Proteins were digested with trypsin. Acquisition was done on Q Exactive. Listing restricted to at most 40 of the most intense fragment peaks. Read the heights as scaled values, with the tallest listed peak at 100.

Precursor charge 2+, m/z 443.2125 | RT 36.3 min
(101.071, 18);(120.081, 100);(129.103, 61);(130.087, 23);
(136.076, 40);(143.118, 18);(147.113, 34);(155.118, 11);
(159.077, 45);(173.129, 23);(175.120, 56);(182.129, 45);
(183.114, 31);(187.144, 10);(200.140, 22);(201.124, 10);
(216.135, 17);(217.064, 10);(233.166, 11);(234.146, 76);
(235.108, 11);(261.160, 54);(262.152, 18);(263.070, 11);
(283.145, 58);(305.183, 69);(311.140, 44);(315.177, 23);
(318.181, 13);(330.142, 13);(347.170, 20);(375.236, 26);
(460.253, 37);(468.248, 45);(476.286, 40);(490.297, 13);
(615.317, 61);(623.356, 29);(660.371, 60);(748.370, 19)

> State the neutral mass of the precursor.
884.410 Da, the result of (m/z minus 1.00728) times 2.

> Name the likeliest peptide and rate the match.
M[Oxidation]DFTLSR
Estimated confidence: near certain

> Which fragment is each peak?
175.120 y1 +R | 262.152 y2 +S | 375.236 y3 +L | 476.286 y4 +T | 623.356 y5 +F | 263.070 b2 +M[Oxidation]D | 120.081 immonium F

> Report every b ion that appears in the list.
b2.

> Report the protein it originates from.
Cyclohex-1-ene-1-carbonyl-CoA dehydrogenase (HMPREF9195_00088, A0AA87THK4, Treponema medium), residues 1 to 7.

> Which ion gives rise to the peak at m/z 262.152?
The peak at m/z 262.152 comes from y2, that is, the last 2 residues (SR), charge 1+.